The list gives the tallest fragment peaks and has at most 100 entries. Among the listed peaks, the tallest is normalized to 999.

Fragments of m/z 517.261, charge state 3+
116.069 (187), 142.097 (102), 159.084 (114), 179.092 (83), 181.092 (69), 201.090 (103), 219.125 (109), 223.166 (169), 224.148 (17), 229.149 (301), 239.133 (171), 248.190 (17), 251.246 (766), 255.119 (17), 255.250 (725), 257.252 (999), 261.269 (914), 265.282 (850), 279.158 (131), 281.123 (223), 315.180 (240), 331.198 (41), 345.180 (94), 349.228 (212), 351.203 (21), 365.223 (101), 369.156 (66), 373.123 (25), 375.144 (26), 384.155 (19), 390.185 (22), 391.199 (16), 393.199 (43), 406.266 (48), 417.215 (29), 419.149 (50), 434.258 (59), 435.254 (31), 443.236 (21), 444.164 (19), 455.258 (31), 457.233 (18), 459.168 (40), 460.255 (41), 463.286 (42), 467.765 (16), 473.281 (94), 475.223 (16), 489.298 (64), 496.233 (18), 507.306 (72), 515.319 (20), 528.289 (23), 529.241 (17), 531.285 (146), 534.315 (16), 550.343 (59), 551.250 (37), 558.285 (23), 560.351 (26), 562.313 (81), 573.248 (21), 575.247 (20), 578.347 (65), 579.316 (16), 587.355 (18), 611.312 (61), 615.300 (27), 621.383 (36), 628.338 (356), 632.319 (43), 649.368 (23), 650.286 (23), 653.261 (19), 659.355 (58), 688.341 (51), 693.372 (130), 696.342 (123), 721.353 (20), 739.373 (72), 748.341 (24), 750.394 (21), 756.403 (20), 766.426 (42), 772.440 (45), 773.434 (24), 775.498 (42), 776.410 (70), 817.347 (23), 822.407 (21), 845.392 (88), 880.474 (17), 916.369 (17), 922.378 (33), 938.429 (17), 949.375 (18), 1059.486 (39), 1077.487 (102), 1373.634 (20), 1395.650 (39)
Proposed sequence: [TMTpro]-ERDPC[Carbamidomethyl]DALNR (fairly confident)
Formula: C56[13C]7H105N19[15N]2O22S; Theoretical neutral mass: 1548.7639 Da; Bonds covered: 5 of 9
Annotation:
* 406.266 = a_1
* 434.258 = b_1
* 473.281 = y_4
* 688.341 = b_9^2+
* 748.341 = y_6
* 845.392 = y_7
* 1059.486 = b_6-18
* 1077.487 = b_6

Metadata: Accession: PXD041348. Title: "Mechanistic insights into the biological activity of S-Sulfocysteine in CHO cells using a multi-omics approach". The sample under study is from Cricetulus griseus. Experimental condition: run type: fraction series; strain: CHO-K1 GS; material: cells; extract: tryptic peptides, high pH reversed-phase fraction; fraction: fraction 1. Digestion: trypsin. Analysis was carried out on timsTOF Pro.